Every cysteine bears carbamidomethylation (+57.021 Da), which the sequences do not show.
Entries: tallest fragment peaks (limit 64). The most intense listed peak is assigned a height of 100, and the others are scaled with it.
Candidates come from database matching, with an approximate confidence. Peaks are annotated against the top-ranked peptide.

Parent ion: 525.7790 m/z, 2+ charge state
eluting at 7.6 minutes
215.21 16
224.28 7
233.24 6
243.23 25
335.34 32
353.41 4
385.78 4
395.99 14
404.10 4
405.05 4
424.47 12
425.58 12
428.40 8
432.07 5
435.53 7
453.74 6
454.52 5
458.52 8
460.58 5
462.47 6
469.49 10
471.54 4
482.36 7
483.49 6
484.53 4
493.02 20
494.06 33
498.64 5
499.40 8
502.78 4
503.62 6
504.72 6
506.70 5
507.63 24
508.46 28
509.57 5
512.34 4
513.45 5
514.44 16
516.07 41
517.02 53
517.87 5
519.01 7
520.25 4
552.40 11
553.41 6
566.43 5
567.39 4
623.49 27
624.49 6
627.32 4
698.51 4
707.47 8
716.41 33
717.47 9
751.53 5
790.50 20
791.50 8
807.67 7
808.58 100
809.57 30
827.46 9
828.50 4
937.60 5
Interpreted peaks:
m/z 224.28: y2
m/z 353.41: y3
m/z 424.47: y4
m/z 552.40: y5
m/z 623.49: y6
m/z 751.53: y7
m/z 808.58: y8
m/z 937.60: y9
m/z 469.49: y9 2+
m/z 243.23: b2
m/z 428.40: b4
m/z 499.40: b5
m/z 698.51: b7
m/z 827.46: b8
m/z 335.34: y3-H2O
m/z 790.50: y8-H2O
m/z 395.99: y8-H2O 2+
m/z 482.36: b5-NH3
m/z 215.21: a2
m/z 517.02: p-H2O 2+
m/z 624.49: y6 iso1
m/z 809.57: y8 iso1
m/z 828.50: b8 iso1
Possible identities:
1. LEGQAQAEAK(+6.02) [confident]
PTMs: a heavy SILAC label on K10; Chemical formula: C37[13C]6H73N13O17; Explained intensity: 52%; Bond coverage: 8 of 9; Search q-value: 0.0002; From protein: Pescadillo homolog (PES1, O00541); Species: Homo sapiens; Order not fixed by the main ion series: A9-K10

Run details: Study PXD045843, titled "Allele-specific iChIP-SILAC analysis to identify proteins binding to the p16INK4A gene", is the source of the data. The sample derives from Homo sapiens. Conditions of this sample: strain: HCT116; material: cells; treatment: anti-FLAG immunoprecipitation (iChIP of p16INK4A locus). Protease for the digest: trypsin. Acquisition: CID on LTQ Orbitrap Velos. Expect fragment mass errors of up to 0.5 m/z.